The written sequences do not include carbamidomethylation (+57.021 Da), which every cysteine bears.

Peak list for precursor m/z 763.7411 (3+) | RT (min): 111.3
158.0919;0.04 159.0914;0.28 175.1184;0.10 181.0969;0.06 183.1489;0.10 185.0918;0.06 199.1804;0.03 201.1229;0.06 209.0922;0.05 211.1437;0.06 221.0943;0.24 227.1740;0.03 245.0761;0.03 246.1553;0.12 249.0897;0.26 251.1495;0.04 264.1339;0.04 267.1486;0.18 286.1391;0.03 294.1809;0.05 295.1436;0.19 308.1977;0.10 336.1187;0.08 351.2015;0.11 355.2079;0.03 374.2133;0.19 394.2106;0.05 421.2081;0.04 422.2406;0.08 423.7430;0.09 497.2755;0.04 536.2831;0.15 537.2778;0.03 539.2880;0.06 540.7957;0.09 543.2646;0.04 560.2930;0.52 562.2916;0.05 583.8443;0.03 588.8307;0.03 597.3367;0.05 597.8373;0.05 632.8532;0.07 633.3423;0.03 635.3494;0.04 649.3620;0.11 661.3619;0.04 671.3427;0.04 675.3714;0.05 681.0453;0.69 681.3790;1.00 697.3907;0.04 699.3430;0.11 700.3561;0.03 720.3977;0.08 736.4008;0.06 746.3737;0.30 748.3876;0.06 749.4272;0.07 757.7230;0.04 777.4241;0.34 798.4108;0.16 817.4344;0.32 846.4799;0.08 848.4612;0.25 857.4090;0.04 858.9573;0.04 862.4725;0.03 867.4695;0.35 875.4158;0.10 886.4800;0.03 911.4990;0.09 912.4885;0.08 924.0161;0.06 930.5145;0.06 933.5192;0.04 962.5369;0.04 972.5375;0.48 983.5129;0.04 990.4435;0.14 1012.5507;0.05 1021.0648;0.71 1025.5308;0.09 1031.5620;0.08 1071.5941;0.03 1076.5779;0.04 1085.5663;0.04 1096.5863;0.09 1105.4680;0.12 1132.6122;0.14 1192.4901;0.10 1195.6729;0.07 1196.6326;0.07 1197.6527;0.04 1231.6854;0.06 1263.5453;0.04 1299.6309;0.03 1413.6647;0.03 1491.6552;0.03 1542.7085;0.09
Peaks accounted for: 294.1809 (y2 +FK), 351.2015 (y3 +G), 422.2406 (y4 +A), 536.2831 (y5 +N), 649.3620 (y6 +L), 720.3977 (y7 +A), 777.4241 (y8 +G), 848.4612 (y9 +A), 867.4695 (y17(2+)), 924.0161 (y18(2+) +L), 972.5375 (y19(2+) +P), 1021.0648 (y20(2+) +P), 681.0453 (y20(3+)), 1071.5941 (y21(2+) +T), 249.0897 (b2 +M[+15.9949]T), 1031.5620 (y11-NH3), 858.9573 (y17-NH3(2+)), 1012.5507 (y20-NH3(2+)), 185.0918 (b2-CH4SO), 748.3876 (b14-NH3(2+)), 221.0943 (a2), 308.1977 (int. PPL), 681.3790 (y20(3+) 13C)
Call: M[+15.9949]TPPLPARVDFSLAGALNAGFK
Probability: 0.99
Theoretical neutral mass: 2288.1987 Da; Share of listed intensity explained: 47%; Source protein: Glial fibrillary acidic protein (Gfap, P03995); Species: Mus musculus; Measured neutral mass: 2288.201 Da; Residues whose order the peaks leave open: P6-L13, F21-K22
Probable second peptide in the scan: YGDILHVINASDDEWWQAR (3+, m/z 763.36): 175.1184 (y1), 246.1553 (y2), 336.1187 (b3), 374.2133 (y3), 560.2930 (y4), 699.3430 (b6), 746.3737 (y5), 798.4108 (b7), 875.4158 (y6), 911.4990 (b8), 990.4435 (y7), 1105.4680 (y8), 1263.5453 (y10), 1413.6647 (b13), 1542.7085 (b14)

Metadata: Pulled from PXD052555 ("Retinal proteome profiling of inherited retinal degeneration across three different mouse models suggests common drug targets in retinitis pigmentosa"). This sample is of Mus musculus origin. Sample details: material: retina; genotype: Pde6b rd10 homozygous; health: retinitis pigmentosa model; time: postnatal day 38; setting: dark rearing to postnatal day 28, then cyclic light rearing for 9 days; sex: male. Proteolysis: trypsin. Fragmentation by HCD; spectra measured on Q Exactive.